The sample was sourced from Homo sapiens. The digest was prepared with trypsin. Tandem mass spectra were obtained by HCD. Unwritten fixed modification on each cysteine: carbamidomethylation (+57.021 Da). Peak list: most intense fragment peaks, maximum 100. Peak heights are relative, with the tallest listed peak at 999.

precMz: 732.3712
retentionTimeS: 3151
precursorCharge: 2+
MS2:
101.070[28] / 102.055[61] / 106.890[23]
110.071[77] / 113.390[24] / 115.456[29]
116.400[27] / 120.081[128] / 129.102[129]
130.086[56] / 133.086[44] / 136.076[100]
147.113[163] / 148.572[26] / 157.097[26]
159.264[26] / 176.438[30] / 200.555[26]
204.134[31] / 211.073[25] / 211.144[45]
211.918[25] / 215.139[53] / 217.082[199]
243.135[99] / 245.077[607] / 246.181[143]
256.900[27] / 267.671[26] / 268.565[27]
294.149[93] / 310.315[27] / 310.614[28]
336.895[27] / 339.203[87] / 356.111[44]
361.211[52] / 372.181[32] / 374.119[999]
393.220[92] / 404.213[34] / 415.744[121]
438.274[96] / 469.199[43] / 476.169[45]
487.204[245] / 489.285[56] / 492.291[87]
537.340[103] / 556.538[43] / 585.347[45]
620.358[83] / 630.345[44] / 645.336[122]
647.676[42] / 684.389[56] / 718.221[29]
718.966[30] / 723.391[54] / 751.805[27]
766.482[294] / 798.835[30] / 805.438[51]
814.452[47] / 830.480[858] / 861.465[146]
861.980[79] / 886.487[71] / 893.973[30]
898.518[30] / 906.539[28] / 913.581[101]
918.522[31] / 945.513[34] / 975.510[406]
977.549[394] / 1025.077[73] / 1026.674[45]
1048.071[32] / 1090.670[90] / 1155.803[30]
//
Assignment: DEELFPLQVVM[Oxidation]K
Assignment confidence: high, 90%
PTMs: oxidation on M11; Formula: C66H106N14O21S; Monoisotopic mass: 1462.7378 Da; Mass error: -6.8 ppm; Backbone bonds with an ion: 8 of 11; Source protein: WASH complex subunit 4 (WASHC4, Q2M389); Position in protein: 574-585; Taxon: Homo sapiens; Neutral mass: 1462.728 Da; Order taken from the database: D1-E2, P6-Q8
Interpreted peaks:
b3	374.119
y7	830.480
b2	245.077
y8	977.549
y7-CH4SO	766.482
b4	487.204
a2	217.082
y1	147.113
y1-H2O	129.102
immonium F	120.081
y7 2+	415.744
PLQVV internal	537.340
EL internal	243.135
PLQV internal	438.274
y2	294.149
y3	393.220
PLQ internal	339.203
y4	492.291
immonium E	102.055
y1-NH3	130.086
EL-CO internal	215.139
PL internal	211.144
b3-H2O	356.111
b4-H2O	469.199
immonium Q	101.070